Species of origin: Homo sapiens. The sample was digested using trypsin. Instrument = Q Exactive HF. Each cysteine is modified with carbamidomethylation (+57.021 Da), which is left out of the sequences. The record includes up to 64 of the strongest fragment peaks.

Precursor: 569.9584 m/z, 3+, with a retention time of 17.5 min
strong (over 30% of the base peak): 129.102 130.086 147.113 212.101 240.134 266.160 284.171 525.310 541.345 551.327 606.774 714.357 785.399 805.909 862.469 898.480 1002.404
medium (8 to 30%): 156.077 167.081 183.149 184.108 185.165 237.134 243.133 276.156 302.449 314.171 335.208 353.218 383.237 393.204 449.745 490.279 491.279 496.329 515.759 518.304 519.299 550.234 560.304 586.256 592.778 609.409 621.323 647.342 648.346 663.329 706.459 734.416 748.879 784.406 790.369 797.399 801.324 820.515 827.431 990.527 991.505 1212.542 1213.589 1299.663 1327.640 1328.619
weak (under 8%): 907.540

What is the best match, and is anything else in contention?
* PNTCRGDSGGPLIVHK (0.99)

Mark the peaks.
284.171 [y2] | 129.102 [y1-H2O] | 147.113 [y1] | 805.909 [y15(2+)] | 266.160 [y2-H2O] | 212.101 [b2] | 130.086 [y1-NH3] | 1002.404 [b10] | 606.774 [b12(2+)] | 748.879 [y14(2+)] | 383.237 [y3] | 797.399 [y15-NH3(2+)] | 496.329 [y4] | 706.459 [y6] | 184.108 [a2] | 820.515 [y8] | 609.409 [y5] | 801.324 [b7] | 1212.542 [b12] | 663.329 [b13(2+)] | 550.234 [b11(2+)] | 907.540 [y9]